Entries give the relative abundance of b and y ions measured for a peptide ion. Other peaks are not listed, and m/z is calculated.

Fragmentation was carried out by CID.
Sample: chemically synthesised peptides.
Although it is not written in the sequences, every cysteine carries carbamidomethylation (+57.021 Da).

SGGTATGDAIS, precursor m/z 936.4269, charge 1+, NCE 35
475.215	1	b6
563.267	7	y6
634.304	1	y7
647.263	8	b8
718.300	17	b9
792.373	1	y9
831.384	100	b10

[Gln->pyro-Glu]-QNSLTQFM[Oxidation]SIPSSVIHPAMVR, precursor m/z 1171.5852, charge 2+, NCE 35
426.198	2	b4
476.265	1	y4
527.246	6	b5
573.318	23	y5
655.305	4	b6
710.377	16	y6
802.373	22	b7
823.461	8	y7
844.437	2	y15^2
885.430	3	b16^2
908.466	1	y16^2
922.529	4	y8
933.956	1	b17^2
949.408	8	b8
958.990	4	y17^2
1009.561	4	y9
1015.532	1	y18^2
1036.440	2	b9
1059.048	2	y19^2
1084.529	1	b20^2
1096.593	3	y10
1116.069	2	y20^2
1149.525	3	b10
1193.646	100	y11
1306.730	5	y12
1393.762	9	y13
1540.797	4	y14
1687.866	3	y15
1769.853	11	b16

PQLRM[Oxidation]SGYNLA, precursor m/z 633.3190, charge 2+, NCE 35
317.182	2	y3
475.232	2	b8^2
495.304	4	b4
520.763	1	y9^2
532.253	29	b9^2
537.267	1	y5
584.793	3	y10^2
588.795	100	b10^2
624.299	9	y6
642.339	2	b5
729.371	4	b6
771.334	2	y7
786.393	3	b7
927.435	3	y8
949.456	11	b8
1063.499	5	b9

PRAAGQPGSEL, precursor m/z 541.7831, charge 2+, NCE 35
254.161	3	b2
261.145	1	y2
291.161	1	b6^2
325.198	2	b3
339.688	2	b7^2
348.177	2	y3
368.198	5	b8^2
396.235	5	b4
405.198	1	y4
411.714	6	b9^2
453.257	6	b5
476.236	74	b10^2
493.257	3	y10^2
502.251	86	y5
581.315	100	b6
630.309	2	y6
678.368	3	b7
687.331	2	y7
735.390	9	b8
822.422	9	b9
829.405	2	y9
951.464	3	b10

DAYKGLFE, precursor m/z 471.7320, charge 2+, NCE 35
148.060	20	y1
187.071	31	b2
295.129	44	y2
324.671	3	b6^2
350.135	17	b3
378.700	5	y6^2
398.205	10	b7^2
408.213	1	y3
414.219	15	y7^2
465.234	7	y4
593.329	25	y5
648.335	44	b6
756.393	100	y6
795.404	70	b7

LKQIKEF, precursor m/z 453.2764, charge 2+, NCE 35
166.086	17	y1
242.186	44	b2
295.129	4	y2
306.216	2	b5^2
332.687	5	y5^2
370.245	74	b3
396.734	45	y6^2
423.224	26	y3
483.329	17	b4
536.308	30	y4
611.424	17	b5
664.366	100	y5
740.466	15	b6
792.461	5	y6

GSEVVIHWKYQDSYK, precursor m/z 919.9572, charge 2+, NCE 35
274.103	3	b3
310.176	4	y2
373.172	11	b4
397.208	23	y3
454.735	9	b8^2
472.240	13	b5
512.235	10	y4
559.269	1	y8^2
585.324	8	b6
627.799	15	y9^2
640.294	8	y5
664.343	3	b11^2
684.341	17	y10^2
721.857	5	b12^2
722.383	44	b7
733.875	19	y11^2
765.373	5	b13^2
783.409	33	y12^2
803.357	47	y6
846.904	24	b14^2
847.930	11	y13^2
891.446	5	y14^2
908.462	29	b8
931.452	33	y7
1036.557	18	b9
1117.531	83	y8
1199.621	7	b10
1254.590	100	y9
1327.679	12	b11
1367.674	40	y10
1442.706	36	b12
1466.743	12	y11
1529.738	5	b13
1692.802	2	b14

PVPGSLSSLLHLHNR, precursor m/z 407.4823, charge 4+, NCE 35
197.128	17	b2
270.156	3	y4^2
294.181	3	b3
301.515	2	y7^3
330.526	11	y8^3
338.686	5	y5^2
351.203	3	b4
359.537	65	y9^3
395.228	40	y6^2
397.232	10	y10^3
426.221	2	y3
438.235	30	b5
451.770	16	y7^2
477.600	87	y13^3
495.286	52	y8^2
510.623	2	y14^3
538.802	100	y9^2
539.305	76	y4
551.319	19	b6
595.344	3	y10^2
638.351	2	b7
725.383	2	b8

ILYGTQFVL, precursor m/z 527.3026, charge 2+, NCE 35
227.175	11	b2
231.170	16	y2
378.239	32	y3
390.239	16	b3
447.260	47	b4
506.297	53	y4
548.308	16	b5
664.366	16	y6
676.366	21	b6
823.435	21	b7
827.430	16	y7
922.503	100	b8
940.514	16	y8

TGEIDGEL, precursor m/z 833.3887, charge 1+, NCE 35
288.119	7	b3
401.203	9	b4
433.193	5	y4
516.230	32	b5
546.277	11	y5
573.251	9	b6
675.320	5	y6
702.294	100	b7